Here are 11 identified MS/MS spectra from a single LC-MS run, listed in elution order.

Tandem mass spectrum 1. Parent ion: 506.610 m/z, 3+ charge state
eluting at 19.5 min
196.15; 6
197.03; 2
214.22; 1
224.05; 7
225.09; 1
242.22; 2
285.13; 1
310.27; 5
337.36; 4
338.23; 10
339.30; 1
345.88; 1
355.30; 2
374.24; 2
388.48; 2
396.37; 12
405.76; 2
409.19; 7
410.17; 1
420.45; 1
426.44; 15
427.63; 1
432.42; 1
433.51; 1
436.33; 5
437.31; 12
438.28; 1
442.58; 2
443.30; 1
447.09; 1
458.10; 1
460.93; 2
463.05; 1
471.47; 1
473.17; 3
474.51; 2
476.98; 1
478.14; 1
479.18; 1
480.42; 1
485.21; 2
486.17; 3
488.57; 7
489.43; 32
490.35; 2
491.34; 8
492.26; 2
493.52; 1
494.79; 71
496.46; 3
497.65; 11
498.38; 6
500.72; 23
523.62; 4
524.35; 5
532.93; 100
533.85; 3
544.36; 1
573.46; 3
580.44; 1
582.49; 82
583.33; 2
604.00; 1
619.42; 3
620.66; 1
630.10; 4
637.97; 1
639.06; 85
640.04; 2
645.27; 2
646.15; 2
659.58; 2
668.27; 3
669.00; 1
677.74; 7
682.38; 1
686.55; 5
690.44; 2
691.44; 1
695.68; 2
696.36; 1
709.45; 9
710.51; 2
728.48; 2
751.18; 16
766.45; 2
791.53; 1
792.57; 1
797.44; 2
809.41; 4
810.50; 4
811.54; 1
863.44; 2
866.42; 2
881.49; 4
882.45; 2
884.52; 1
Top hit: QLIVSGETAKGGTEK 99%
Molecular formula: C64H112N18O24; Calculated mass: 1516.8097 Da; Explained intensity: 60%; Bonds covered: 8 of 14; Residues the ladder does not order: Q1-L2, G6-E7, G11-K15
Ion assignments:
ion	m/z
b2	242.22
b3-NH3	338.23
y8++	396.37
y13+++ or a4	426.44
b4-H2O	436.33
b4-NH3	437.31
b4-NH3 M+1	438.28
y10++	489.43
y5	491.34
y5 M+1	492.26
prec-H2O+++	500.72
y11++	532.93
y12++	582.49
y6	619.42
y13++	639.06
y7	690.44
y7 M+1	691.44
b7-H2O	709.45
b7-H2O M+1	710.51
b9-H2O	881.49
b9-H2O M+1	882.45

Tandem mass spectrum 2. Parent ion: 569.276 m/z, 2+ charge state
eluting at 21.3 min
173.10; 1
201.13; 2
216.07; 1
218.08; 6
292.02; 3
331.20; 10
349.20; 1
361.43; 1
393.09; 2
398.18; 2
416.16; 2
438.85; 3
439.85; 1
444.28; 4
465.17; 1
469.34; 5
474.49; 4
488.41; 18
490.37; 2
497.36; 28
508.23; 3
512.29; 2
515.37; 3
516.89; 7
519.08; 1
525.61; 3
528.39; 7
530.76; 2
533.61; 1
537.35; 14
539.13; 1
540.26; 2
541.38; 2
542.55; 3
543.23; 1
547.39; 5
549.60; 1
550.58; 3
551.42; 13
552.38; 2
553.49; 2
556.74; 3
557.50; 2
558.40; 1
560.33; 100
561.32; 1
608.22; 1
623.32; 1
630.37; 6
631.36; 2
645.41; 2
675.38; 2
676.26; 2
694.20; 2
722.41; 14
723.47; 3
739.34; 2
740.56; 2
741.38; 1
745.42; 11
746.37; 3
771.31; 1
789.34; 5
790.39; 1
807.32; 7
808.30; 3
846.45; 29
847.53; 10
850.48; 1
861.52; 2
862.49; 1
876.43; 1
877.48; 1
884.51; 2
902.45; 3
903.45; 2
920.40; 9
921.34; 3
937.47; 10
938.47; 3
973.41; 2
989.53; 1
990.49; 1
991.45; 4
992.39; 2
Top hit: SGM[Oxidation]TDDAIIAK 99%
Molecular formula: C46H80N12O19S; Calculated mass: 1136.5383 Da; Explained intensity: 63%; Bonds covered: 8 of 10; Residues the ladder does not order: S1-M3
Ion assignments:
ion	m/z
y2-NH3	201.13
y2	218.08
b3	292.02
y3	331.20
b4	393.09
y4	444.28
y9-H2O++	488.41
y9++ or y5-H2O	497.36
b5	508.23
y5	515.37
prec-H2O++	560.33
y6	630.37
y6 M+1	631.36
b7-H2O	676.26
y7	745.42
y7 M+1	746.37
b8-H2O	789.34
b8-H2O M+1	790.39
b8	807.32
b8 M+1	808.30
y8	846.45
y8 M+1	847.53
b9-H2O	902.45
b9-H2O M+1	903.45
b9	920.40
b9 M+1	921.34
b10	991.45
b10 M+1	992.39

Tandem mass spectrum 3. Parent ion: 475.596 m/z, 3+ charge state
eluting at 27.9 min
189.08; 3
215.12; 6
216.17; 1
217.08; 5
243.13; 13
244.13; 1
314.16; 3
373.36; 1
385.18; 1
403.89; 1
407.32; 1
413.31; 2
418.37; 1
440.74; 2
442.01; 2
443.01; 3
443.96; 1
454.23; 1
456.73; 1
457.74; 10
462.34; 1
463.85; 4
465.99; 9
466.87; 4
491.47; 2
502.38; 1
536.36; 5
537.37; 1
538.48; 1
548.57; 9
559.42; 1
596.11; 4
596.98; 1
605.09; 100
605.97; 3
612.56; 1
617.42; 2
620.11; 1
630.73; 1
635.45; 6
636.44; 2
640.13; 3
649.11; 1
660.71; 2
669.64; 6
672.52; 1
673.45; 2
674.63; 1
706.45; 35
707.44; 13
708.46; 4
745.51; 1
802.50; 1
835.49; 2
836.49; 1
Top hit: SELNVHKDLLEK 99%
Molecular formula: C62H105N17O21; Calculated mass: 1423.7671 Da; Explained intensity: 43%; Bonds covered: 5 of 11; Residues the ladder does not order: N4-V5, H6-E11
Ion assignments:
ion	m/z
a2	189.08
b2	217.08
y7++	442.01
y9++	548.57
y10++	605.09
b11++	640.13
y11++	669.64

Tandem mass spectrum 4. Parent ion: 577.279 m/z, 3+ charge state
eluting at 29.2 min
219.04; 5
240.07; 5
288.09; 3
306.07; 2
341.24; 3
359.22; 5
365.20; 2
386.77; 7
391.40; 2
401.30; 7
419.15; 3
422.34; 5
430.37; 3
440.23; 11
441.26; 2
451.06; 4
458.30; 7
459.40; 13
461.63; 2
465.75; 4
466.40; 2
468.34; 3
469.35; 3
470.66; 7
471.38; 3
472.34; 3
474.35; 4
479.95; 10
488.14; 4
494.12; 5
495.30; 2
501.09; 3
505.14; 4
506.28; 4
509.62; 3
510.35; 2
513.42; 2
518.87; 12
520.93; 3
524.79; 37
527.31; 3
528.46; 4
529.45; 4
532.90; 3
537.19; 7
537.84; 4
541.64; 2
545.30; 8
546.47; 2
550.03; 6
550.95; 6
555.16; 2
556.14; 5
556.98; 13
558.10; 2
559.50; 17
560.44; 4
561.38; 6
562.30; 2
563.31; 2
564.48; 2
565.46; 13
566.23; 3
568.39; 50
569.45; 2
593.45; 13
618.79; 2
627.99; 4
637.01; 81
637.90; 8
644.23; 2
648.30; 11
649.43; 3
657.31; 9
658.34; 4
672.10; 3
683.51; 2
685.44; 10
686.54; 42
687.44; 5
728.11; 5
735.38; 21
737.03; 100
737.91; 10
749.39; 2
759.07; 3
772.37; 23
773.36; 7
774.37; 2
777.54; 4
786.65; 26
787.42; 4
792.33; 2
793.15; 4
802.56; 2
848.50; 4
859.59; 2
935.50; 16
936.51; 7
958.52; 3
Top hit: GTVTVSKEGVDYEAM[Oxidation]K 99%
Molecular formula: C73H120N18O28S; Calculated mass: 1728.8240 Da; Explained intensity: 48%; Bonds covered: 10 of 15; Residues the ladder does not order: G1-T2, K7-E8, Y12-E13, A14-K16
Ion assignments:
ion	m/z
b4	359.22
y3	365.20
b5-H2O	440.23
b5-H2O M+1	441.26
b5	458.30
b10++	479.95
y14+++	524.79
b6	545.30
b6 M+1	546.47
y10++	593.45
y11++	637.01
y5	657.31
y5 M+1	658.34
y12++	686.54
y13++	737.03
y6	772.37
y6 M+1	773.36
y14++	786.65
b8	802.56
b9	859.59
b10	958.52

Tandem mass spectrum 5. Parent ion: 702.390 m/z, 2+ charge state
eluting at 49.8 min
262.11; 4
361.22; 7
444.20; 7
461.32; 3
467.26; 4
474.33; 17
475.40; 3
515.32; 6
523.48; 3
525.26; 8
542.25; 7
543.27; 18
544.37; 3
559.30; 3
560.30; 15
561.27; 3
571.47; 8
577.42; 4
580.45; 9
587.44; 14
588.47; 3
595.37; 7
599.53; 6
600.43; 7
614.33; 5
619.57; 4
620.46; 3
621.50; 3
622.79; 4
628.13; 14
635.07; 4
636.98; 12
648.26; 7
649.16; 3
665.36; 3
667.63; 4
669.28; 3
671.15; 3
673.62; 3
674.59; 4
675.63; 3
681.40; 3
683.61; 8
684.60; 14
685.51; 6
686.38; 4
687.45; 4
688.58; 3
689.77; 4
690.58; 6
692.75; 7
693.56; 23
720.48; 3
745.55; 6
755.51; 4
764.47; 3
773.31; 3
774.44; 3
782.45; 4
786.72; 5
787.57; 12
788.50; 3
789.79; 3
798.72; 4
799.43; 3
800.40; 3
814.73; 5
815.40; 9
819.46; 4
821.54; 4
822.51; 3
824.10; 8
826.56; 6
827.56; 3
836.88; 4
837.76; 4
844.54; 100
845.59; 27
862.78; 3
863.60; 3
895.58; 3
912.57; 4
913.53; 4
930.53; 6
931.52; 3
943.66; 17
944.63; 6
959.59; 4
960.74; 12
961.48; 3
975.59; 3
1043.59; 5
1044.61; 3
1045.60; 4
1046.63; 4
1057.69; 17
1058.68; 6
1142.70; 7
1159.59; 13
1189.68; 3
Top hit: MGSANVGSLIIVSR 99%
Molecular formula: C59H106N18O19S; Calculated mass: 1402.7602 Da; Explained intensity: 55%; Bonds covered: 9 of 13; Residues the ladder does not order: G2-A4, S8-L9, S13-R14
Ion assignments:
ion	m/z
y2	262.11
y3	361.22
b5-NH3	444.20
b5	461.32
y4	474.33
y4 M+1	475.40
b6-H2O	542.25
b6-NH3	543.27
b6-NH3 M+1	544.37
b6	560.30
b6 M+1	561.27
y5	587.44
y5 M+1	588.47
y13-H2O++	628.13
y13++	636.98
prec-H2O++	693.56
y7	787.57
y7 M+1	788.50
b9-H2O	799.43
b9-NH3	800.40
y8-H2O	826.56
y8	844.54
y8 M+1	845.59
b10-H2O	912.57
b10-NH3	913.53
b10	930.53
b10 M+1	931.52
y9	943.66
y9 M+1	944.63
b11	1043.59
b11 M+1	1044.61
y10	1057.69
y10 M+1	1058.68
b12	1142.70

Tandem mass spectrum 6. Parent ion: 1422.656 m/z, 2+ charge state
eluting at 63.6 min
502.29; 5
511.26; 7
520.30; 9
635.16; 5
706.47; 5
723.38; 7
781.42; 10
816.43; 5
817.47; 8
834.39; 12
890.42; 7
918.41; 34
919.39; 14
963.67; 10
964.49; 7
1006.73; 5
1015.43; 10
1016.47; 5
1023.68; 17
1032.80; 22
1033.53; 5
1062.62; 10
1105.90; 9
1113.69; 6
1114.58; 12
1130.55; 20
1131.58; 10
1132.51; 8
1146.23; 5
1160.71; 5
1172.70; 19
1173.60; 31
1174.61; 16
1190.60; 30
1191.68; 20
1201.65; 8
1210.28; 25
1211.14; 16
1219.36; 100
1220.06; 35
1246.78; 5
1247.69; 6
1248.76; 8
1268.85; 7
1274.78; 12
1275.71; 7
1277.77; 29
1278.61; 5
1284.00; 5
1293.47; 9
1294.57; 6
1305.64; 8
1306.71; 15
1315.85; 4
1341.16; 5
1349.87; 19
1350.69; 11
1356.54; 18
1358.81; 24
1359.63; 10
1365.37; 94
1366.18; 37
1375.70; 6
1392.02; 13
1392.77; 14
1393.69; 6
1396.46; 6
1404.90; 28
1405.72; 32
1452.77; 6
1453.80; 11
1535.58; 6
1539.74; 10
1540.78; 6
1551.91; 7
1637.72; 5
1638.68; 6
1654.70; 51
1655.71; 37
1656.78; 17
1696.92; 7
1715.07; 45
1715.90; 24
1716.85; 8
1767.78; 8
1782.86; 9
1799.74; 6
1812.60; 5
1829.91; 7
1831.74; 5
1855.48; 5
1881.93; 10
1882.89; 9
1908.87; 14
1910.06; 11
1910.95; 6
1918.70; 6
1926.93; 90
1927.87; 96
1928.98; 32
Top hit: DYEPLYHPDYVFDQVEQADKTGSK 99%
Molecular formula: C128H182N30O44; Calculated mass: 2843.2926 Da; Explained intensity: 67%; Bonds covered: 16 of 23; Residues the ladder does not order: Y2-E3, P4-Y6, A18-D19, K20-T21, G22-K24
Ion assignments:
ion	m/z
y5-H2O	502.29
y5	520.30
y7	706.47
b6	781.42
y8-H2O	816.43
y8-NH3	817.47
y8	834.39
a7	890.42
b7	918.41
b7 M+1	919.39
b8	1015.43
b8 M+1	1016.47
y18-H2O++	1023.68
y18++	1032.80
y10	1062.62
b9	1130.55
b9 M+1	1131.58
y11-H2O	1172.70
y11-NH3	1173.60
y11-NH3 M+1	1174.61
y11	1190.60
y11 M+1	1191.68
y21-H2O++	1210.28
y21++	1219.36
y22-H2O++	1274.78
b21++	1277.77
b10	1293.47
b10 M+1	1294.57
y12	1305.64
y23++	1365.37
b11	1392.77
b11 M+1	1393.69
y13	1452.77
b12	1539.74
b12 M+1	1540.78
y14	1551.91
b13-NH3	1637.72
b13-NH3 M+1	1638.68
b13	1654.70
b13 M+1	1655.71
y15-H2O	1696.92
y15	1715.07
y15 M+1	1715.90
b14	1782.86
y16	1829.91
b15	1881.93
b15 M+1	1882.89
y17-H2O	1908.87
y17-H2O M+1	1910.06
y17	1926.93
y17 M+1	1927.87

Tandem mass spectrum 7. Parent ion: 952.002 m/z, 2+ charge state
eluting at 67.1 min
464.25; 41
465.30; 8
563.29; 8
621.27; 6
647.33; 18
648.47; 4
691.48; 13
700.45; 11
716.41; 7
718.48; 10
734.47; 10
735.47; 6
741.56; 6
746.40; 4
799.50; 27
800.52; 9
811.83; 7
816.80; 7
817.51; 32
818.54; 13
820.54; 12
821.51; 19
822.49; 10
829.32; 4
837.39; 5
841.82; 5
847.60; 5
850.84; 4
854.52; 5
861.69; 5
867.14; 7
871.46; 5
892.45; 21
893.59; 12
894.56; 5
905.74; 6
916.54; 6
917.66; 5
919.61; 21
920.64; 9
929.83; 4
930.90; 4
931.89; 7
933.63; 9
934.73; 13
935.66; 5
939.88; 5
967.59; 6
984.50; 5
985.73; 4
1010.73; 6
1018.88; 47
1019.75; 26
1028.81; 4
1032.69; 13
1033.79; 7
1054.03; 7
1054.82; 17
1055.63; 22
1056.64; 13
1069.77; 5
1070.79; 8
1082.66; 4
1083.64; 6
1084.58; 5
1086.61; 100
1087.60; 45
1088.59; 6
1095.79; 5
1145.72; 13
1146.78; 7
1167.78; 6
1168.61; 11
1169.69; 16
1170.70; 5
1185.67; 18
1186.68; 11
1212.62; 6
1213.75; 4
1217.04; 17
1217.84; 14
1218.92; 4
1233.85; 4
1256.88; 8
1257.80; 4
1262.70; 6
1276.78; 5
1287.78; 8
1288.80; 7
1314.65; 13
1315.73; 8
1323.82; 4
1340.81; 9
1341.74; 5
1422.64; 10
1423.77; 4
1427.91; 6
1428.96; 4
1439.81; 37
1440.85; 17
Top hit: VDLANNMLIVEGAVPGYK 90%
Molecular formula: C85H139N21O26S; Calculated mass: 1901.9921 Da; Explained intensity: 25%; Bonds covered: 8 of 17; Residues the ladder does not order: V1-N6, G12-A13, P15-K18
Ion assignments:
ion	m/z
y4	464.25
y4 M+1	465.30
y7	691.48
y8	820.54
b8-NH3	854.52
b8	871.46
y9	919.61
y9 M+1	920.64
b9-NH3	967.59
y10	1032.69
y10 M+1	1033.79
a10	1055.63
b10	1083.64
b10 M+1	1084.58
y11	1145.72
y11 M+1	1146.78
b11	1212.62
b11 M+1	1213.75
y12	1276.78
b13-NH3	1323.82
b13	1340.81
b13 M+1	1341.74
b14	1439.81
b14 M+1	1440.85

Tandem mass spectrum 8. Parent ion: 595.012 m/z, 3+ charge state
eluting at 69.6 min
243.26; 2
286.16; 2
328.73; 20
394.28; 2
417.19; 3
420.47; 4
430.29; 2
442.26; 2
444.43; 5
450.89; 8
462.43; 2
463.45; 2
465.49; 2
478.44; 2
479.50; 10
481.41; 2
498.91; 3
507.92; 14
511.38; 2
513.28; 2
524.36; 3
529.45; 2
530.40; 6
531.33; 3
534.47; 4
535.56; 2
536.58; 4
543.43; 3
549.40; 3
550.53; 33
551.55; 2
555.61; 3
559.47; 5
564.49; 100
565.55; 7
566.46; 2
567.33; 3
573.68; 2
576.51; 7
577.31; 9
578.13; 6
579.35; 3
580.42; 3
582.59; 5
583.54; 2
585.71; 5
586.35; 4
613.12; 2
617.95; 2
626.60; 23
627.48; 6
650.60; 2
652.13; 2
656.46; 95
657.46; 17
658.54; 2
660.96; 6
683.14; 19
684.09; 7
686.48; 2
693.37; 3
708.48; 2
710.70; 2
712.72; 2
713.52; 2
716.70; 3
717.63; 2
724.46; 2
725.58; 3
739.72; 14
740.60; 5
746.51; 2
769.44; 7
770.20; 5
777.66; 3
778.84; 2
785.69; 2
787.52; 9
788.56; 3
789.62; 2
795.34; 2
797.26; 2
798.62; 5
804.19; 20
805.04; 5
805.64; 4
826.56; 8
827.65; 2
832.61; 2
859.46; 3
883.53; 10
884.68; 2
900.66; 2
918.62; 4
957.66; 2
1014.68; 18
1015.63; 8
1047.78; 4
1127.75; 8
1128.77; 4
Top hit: RGAILFELGGIPEALAR 99%
Molecular formula: C81H135N23O22; Calculated mass: 1782.0152 Da; Explained intensity: 50%; Bonds covered: 7 of 16; Residues the ladder does not order: R1-E7, A14-R17
Ion assignments:
ion	m/z
y6++	328.73
y4	430.29
b8++	450.89
b9++	479.50
b10++	507.92
y5	559.47
b11++	564.49
y6	656.46
y6 M+1	657.46
b7	787.52
b7 M+1	788.56
y8	826.56
y8 M+1	827.65
y9	883.53
y9 M+1	884.68
b9	957.66
b10	1014.68
b10 M+1	1015.63
b11	1127.75
b11 M+1	1128.77

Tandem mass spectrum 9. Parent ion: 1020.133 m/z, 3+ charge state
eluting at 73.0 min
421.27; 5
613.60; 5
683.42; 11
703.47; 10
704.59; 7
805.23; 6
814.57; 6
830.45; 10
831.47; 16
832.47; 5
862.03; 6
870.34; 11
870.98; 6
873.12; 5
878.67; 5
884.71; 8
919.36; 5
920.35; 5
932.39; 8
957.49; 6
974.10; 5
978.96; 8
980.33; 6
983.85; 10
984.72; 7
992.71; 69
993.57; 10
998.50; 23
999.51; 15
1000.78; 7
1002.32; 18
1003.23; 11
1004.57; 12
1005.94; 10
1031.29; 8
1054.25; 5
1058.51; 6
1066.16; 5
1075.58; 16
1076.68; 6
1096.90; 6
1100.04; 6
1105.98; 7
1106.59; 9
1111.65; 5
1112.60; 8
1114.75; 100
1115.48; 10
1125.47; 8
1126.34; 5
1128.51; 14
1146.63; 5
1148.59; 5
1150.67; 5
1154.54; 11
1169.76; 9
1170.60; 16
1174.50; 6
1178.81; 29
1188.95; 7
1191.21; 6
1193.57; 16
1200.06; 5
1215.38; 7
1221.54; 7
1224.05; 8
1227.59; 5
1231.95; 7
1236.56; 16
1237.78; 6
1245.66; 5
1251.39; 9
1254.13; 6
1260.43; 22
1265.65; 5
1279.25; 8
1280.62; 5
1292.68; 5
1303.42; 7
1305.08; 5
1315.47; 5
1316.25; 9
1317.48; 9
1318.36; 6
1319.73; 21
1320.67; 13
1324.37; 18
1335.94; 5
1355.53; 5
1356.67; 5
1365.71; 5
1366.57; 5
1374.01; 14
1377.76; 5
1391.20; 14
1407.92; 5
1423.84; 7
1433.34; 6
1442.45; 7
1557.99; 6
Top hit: NVVVQYQPFPM[Oxidation]PSSLENNPAFMMDMR 99%
Molecular formula: C134H204N34O40S4; Calculated mass: 3057.3857 Da; Explained intensity: 47%; Bonds covered: 15 of 25; Residues the ladder does not order: N1-V3, P10-M11, P12-L15, E16-N17, P19-A20, D24-R26
Ion assignments:
ion	m/z
y3	421.27
y5	683.42
b6	703.47
y6	830.45
b7	831.47
b7 M+1	832.47
y15++	870.34
b17++	974.10
y17++	992.71
y8	998.50
y8 M+1	999.51
y18++	1066.16
b9	1075.58
b9 M+1	1076.68
y9	1112.60
y19++	1114.75
b20++	1115.48
y20-H2O++	1169.76
y20++	1178.81
b22++	1254.13
y21++	1260.43
b11	1319.73
b11 M+1	1320.67
y22++	1324.37
y11	1355.53
y11 M+1	1356.67
y23++	1374.01

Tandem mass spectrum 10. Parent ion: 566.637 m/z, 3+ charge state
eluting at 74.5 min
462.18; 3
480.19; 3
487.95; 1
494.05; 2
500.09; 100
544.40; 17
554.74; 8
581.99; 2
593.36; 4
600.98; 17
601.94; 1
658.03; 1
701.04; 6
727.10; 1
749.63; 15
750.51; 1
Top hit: EAPSLILLDVMMTHK 90%
Molecular formula: C75H128N18O22S2; Calculated mass: 1696.8892 Da; Explained intensity: 89%; Bonds covered: 4 of 14; Residues the ladder does not order: E1-A2, S4-L5, L7-K15
Ion assignments:
ion	m/z
b5-H2O	480.19
y13+++	500.09
y9++	544.40
b6-H2O	593.36
y10++	600.98
y12++	701.04
y13++	749.63

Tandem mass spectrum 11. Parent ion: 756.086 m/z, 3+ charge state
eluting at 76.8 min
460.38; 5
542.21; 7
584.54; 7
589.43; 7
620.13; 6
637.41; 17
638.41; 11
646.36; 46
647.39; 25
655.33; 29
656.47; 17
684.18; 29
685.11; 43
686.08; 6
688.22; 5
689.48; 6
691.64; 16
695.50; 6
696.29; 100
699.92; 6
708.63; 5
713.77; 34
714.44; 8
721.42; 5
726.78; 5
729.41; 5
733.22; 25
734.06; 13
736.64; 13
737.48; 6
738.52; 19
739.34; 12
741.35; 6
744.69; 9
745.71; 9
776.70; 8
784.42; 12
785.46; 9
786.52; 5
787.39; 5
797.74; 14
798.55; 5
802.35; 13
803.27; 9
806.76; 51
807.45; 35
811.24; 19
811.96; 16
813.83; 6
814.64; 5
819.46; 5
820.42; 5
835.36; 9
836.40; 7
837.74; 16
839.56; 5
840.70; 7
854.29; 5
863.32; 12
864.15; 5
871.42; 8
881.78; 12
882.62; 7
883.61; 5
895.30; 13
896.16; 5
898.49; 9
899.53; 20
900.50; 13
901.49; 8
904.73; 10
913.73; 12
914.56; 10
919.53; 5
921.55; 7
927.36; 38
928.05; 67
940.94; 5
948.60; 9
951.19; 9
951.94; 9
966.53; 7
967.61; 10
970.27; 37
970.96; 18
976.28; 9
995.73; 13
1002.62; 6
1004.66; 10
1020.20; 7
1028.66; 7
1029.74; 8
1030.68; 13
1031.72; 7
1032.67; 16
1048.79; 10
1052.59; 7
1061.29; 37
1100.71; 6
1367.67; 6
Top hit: IDVLTIFPSMFGSVLGESIIK 99%
Molecular formula: C106H172N22O30S; Calculated mass: 2265.2330 Da; Explained intensity: 26%; Bonds covered: 10 of 20; Residues the ladder does not order: I1-V3, S9-F11, G12-L15, S18-K21
Ion assignments:
ion	m/z
y4	460.38
b5	542.21
y5	589.43
b6-H2O	637.41
y6	646.36
y6 M+1	647.39
b6	655.33
y14++	733.22
b7-H2O	784.42
y15++	806.76
b15++	811.24
b16++	839.56
y16++	863.32
b8	899.53
b8 M+1	900.50
y17++	913.73
y18++	970.27
y10	1002.62
y13	1367.67

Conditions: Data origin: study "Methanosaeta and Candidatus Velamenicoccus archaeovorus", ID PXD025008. Conditions of this sample: run type: fraction series; organism: Methanosaeta and Candidatus Velamenicoccus archaeovorus (enrichment culture); material: cells; medium: methanogenic medium with limonene as carbon source; fraction: gel slice 10. Proteins were proteolysed with trypsin. Mass spectrometer LTQ Orbitrap Velos, fragmentation CID. The fragment scans are low resolution (about ±0.5 m/z).